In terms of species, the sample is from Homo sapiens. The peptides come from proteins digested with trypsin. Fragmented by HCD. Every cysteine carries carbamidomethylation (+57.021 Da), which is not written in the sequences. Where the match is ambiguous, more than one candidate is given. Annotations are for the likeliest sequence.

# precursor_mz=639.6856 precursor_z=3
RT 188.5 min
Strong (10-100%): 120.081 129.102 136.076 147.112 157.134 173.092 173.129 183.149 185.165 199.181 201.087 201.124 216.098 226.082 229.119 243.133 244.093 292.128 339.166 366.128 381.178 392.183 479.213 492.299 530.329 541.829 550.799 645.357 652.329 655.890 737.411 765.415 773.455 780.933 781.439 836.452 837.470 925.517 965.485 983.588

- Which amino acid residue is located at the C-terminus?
  Lysine (K).

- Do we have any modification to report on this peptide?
  Yes. Mods: deamidation on N12.

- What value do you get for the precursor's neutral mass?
  The m/z less the proton mass (1.00728), all multiplied by 3, is 1916.035 Da.

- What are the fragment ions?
  y1-H2O at 129.102, imm Y at 136.076, y1 at 147.112, int. LS-CO at 173.129, int. LS at 201.124, a2 at 216.098, b2-H2O at 226.082, int. DL at 229.119, b2 at 244.093, b3-H2O at 339.166, int. SYD at 366.128, int. YDL at 392.183, int. LSYD at 479.213, y10^2+ at 492.299, y6 at 530.329, y11^2+ at 541.829, y7 at 645.357, y13^2+ at 655.890, y14^2+ at 737.411, y8 at 773.455, y15^2+ at 780.933, y15^2+ iso1 at 781.439, y16^2+ at 837.470, y10 at 983.588

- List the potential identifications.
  {"ENLSYDLVPLKN(deam)GGVGIK": "very high"}

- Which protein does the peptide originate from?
  Heat shock protein 105 kDa (HSPH1, Q92598), residues 85 to 102.

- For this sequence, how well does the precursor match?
  The mass error is +4.9 ppm, as the calculated m/z is 639.6824.

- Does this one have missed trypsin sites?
  It contains 1, located after K11.